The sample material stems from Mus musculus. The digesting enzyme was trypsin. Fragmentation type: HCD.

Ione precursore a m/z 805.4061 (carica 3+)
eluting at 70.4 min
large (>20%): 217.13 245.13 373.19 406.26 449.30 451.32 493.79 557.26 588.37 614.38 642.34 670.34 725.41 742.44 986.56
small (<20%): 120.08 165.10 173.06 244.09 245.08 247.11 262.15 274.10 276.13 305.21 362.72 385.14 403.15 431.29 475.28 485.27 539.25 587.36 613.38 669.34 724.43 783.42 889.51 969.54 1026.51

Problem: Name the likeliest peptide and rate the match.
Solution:
  [TMTpro]-TC[Trioxidation]LLNETGDEPFQYK[TMTpro] (0.90)

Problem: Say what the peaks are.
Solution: 451.32 is y1 | 614.38 is y2 | 742.44 is y3 | 889.51 is y4 | 986.56 is y5 | 493.79 is y5^2 | 406.26 is b1 | 557.26 is b2 | 670.34 is b3 | 783.42 is b4 | 1026.51 is b6 | 724.43 is y3-H2O | 725.41 is y3-NH3 | 969.54 is y5-NH3 | 485.27 is y5-NH3^2 | 539.25 is b2-H2O | 642.34 is a3 | 173.06 is internal-GD | 217.13 is internal-PF-CO | 244.09 is internal-NE | 245.08 is internal-DE | 245.13 is internal-PF | 274.10 is internal-TGD | 276.13 is internal-FQ | 373.19 is internal-PFQ | 403.15 is internal-ETGD | 120.08 is imm. F | 305.21 is intact tag

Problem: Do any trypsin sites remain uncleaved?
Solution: No missed cleavages.